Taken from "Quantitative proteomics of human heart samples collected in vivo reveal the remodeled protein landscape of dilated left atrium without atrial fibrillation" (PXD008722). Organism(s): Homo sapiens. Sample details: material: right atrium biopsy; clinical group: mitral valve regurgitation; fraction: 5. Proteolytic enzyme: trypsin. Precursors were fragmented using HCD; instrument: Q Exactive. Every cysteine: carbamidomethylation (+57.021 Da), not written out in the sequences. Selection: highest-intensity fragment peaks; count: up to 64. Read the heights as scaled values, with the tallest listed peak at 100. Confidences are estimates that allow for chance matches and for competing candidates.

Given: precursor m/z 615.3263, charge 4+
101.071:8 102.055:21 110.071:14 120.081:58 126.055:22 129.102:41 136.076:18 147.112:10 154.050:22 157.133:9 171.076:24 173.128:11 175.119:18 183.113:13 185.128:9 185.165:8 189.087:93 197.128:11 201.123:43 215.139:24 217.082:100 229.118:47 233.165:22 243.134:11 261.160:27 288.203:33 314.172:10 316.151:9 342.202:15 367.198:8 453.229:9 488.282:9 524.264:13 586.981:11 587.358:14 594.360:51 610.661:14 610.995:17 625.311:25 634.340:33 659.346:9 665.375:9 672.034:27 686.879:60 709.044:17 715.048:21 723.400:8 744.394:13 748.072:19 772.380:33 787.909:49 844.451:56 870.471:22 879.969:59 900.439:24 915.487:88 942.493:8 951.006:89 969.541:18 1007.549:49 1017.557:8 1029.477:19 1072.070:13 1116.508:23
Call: SEVELAAALSDKRGLESDVAELR
ID confidence: 99%
Close rivals: none found
PTMs: none | Elemental formula: C103H176N30O39 | Calculated monoisotopic mass: 2457.2711 Da | Mass error: +2.0 ppm | Intensity explained: 68% | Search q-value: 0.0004 | Protein match: Lamin-B2 (LMNB2, Q03252) | Location: 159-181 | Protein's organism: Homo sapiens | Residues whose order the peaks leave open: S1-E2, K12-V19, A20-E21
Assigned peaks:
101.071 8 ?
102.055 21 imm(E)
110.071 14 ?
120.081 58 ?
126.055 22 ?
129.102 41 ?
136.076 18 ?
147.112 10 ?
154.050 22 ?
157.133 9 int LA-CO
171.076 24 ?
173.128 11 int LS-CO
175.119 18 y1
183.113 13 int LS-H2O
185.128 9 int LA
185.165 8 ?
189.087 93 a2
197.128 11 ?
201.123 43 int LS
215.139 24 int EL-CO
217.082 100 b2
229.118 47 int EV
233.165 22 ?
243.134 11 int EL
261.160 27 ?
288.203 33 y2
314.172 10 int ELA
316.151 9 b3
342.202 15 int VEL
367.198 8 ?
453.229 9 ?
488.282 9 y4
524.264 13 ?
586.981 11 y16³⁺
587.358 14 ?
594.360 51 ?
610.661 14 y17³⁺
610.995 17 y17³⁺ M+1
625.311 25 ?
634.340 33 y18³⁺
659.346 9 ?
665.375 9 ?
672.034 27 y19³⁺
686.879 60 y12²⁺
709.044 17 ?
715.048 21 y20³⁺
723.400 8 ?
744.394 13 y13²⁺
748.072 19 y21³⁺
772.380 33 y7-NH3
787.909 49 y14²⁺
844.451 56 y15²⁺
870.471 22 ?
879.969 59 y16²⁺
900.439 24 y8-H2O
915.487 88 y17²⁺
942.493 8 y18-NH3²⁺
951.006 89 y18²⁺
969.541 18 ?
1007.549 49 y19²⁺
1017.557 8 ?
1029.477 19 ?
1072.070 13 y20²⁺
1116.508 23 ?